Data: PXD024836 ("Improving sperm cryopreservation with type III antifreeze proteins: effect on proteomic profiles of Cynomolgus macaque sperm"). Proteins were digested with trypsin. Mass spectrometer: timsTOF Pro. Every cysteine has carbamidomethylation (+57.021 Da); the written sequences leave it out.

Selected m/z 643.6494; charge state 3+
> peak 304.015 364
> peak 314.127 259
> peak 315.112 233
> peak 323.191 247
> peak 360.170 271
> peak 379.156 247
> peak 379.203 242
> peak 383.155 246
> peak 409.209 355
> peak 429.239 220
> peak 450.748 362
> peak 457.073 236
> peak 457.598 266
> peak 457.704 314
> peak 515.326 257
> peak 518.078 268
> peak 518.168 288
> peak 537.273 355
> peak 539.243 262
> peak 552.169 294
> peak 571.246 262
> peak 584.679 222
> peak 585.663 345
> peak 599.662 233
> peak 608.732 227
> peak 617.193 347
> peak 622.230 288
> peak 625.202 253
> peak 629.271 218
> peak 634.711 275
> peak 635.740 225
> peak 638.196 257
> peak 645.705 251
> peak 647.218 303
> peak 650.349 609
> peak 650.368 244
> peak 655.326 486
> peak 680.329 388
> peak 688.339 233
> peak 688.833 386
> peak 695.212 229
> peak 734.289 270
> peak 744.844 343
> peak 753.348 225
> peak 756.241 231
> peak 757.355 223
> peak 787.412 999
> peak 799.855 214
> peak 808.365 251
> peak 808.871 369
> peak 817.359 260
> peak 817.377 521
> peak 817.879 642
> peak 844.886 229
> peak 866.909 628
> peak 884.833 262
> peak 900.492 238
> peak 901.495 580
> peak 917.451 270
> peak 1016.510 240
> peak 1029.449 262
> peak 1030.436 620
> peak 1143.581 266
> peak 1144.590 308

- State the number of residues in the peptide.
  16 residues.

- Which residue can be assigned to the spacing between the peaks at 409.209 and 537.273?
  The gap equals 128.064 and corresponds to glutamine (Q), which has a residue mass of 128.059.

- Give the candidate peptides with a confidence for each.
  1) PVVEETMQDIHLQYAR: 0.99

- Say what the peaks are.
  787.412: y6+, 817.879: y13++ 13C, 866.909: y14++, 817.377: y13++, 655.326: b6+, 808.871: y13-NH3++, 450.748: y7++, 409.209: y3+, 537.273: y4+, 1144.590: y9+ 13C, 1143.581: y9+, 1029.449: b9+, 808.365: y13-H2O++, 650.368: y5+, 379.203: internal HLQ, 900.492: y7+, 688.339: y11++

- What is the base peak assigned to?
  The identity of the m/z 787.412 peak is y6+: the last 6 residues (HLQYAR), charge 1+.

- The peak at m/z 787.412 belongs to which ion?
  m/z 787.412 is labelled y6+, which refers to the last 6 residues (HLQYAR), charge 1+.

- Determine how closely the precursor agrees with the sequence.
  Using the theoretical m/z of 643.6560, one obtains an error of -10.3 ppm.

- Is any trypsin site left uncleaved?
  No missed sites.